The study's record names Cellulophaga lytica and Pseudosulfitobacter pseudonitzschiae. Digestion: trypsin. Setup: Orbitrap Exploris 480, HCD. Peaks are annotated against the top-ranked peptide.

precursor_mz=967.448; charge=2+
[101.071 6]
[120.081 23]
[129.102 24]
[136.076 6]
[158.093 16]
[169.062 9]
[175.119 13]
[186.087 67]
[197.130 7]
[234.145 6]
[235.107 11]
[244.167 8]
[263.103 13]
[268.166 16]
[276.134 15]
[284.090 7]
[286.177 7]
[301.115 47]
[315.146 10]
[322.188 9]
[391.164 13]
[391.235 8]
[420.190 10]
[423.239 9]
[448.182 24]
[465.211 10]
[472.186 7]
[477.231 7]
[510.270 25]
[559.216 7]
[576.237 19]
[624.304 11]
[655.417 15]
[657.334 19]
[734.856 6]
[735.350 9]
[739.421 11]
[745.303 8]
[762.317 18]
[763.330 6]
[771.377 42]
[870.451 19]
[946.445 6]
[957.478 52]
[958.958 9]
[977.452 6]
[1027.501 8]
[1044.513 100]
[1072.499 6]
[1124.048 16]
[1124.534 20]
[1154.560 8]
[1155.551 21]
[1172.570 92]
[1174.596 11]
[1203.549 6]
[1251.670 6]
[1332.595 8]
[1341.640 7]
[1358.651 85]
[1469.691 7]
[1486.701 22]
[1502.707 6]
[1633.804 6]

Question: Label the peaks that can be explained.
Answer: imm. Q at 101.071; imm. F at 120.081; a2 at 158.093; b2-NH3 at 169.062; y1 at 175.119; b2 at 186.087; internal FS at 235.107; internal DF at 263.103; internal FQ at 276.134; b3-NH3 at 284.090; b3 at 301.115; internal QW at 315.146; y2 at 322.188; internal DFQ at 391.164; a4 at 420.190; y3 at 423.239; b4 at 448.182; y4 at 510.270; b5-NH3 at 559.216; b5 at 576.237; y5 at 657.334; y12-H2O^2+ at 734.856; y12-NH3^2+ at 735.350; b6-NH3 at 745.303; b6 at 762.317; y6 at 771.377; y7 at 870.451; y8 at 957.478; y9-NH3 at 1027.501; y9 at 1044.513; y10-H2O at 1154.560; y10-NH3 at 1155.551; y10 at 1172.570; y11-NH3 at 1341.640; y11 at 1358.651; y12-NH3 at 1469.691; y12 at 1486.701

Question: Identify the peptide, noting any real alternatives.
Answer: NADFQWQSSVNFSTFR
Estimated confidence: near certain
Also possible: none found